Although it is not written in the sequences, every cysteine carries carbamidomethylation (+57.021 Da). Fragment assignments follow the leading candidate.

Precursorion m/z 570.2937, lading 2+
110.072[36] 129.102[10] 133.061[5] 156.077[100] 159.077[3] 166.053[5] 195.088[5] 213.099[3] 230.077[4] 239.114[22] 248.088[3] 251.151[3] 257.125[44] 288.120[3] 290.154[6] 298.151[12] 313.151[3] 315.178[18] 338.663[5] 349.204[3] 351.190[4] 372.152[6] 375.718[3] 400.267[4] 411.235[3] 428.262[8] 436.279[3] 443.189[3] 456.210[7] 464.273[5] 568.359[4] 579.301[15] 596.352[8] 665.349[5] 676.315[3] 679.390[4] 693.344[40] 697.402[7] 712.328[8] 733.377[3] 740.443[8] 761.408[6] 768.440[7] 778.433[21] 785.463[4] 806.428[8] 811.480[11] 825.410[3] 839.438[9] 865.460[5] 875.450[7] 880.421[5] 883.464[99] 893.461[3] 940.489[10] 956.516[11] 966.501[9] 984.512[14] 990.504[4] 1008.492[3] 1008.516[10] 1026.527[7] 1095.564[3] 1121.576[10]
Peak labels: 110.072 (Imm-H) | 156.077 (y1) | 159.077 (b2) | 239.114 (y2-H2O) | 257.125 (y2) | 288.120 (int TAD) | 298.151 (b3-NH3) | 315.178 (b3) | 349.204 (b7 2+) | 372.152 (y3) | 375.718 (b8-H2O 2+) | 400.267 (a4) | 411.235 (b4-NH3) | 428.262 (b4) | 443.189 (y4) | 456.210 (int PATAD) | 568.359 (a6) | 596.352 (b6) | 679.390 (b7-H2O) | 697.402 (b7) | 712.328 (y7) | 740.443 (a8) | 768.440 (b8) | 825.410 (y8) | 865.460 (b9-H2O) | 883.464 (b9) | 956.516 (a10) | 966.501 (b10-H2O) | 984.512 (b10)
Putative IDs:
* TGRLPATADTH, 0.99
Modified residues: none | Elemental formula: C47H78N16O17 | Monoisotopic mass: 1138.5731 Da | Precursor error: -0.2 ppm | Explained intensity: 65% | Cleavages seen: 8 of 10 | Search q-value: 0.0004 | Protein match: Moesin/ezrin/radixin homolog 1 (frm-1, G5EEG8) | Peptide ends: one end was not made by the enzyme

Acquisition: Derived from Caenorhabditis elegans. Sample details: strain: syp-4::ha(ie29); gfp::cosa-1(meIs8); genotype: HA-tagged SYP-4, GFP-tagged COSA-1; material: meiotic nuclei from germline; time: young adult (48 hours after L1); medium: peptone-enriched nematode growth medium with E. coli OP50; treatment: bait: anti-HA antibody (SYP-4::HA); extract: anti-HA immunoprecipitation, in-gel digestion. Proteins were proteolysed with chymotrypsin.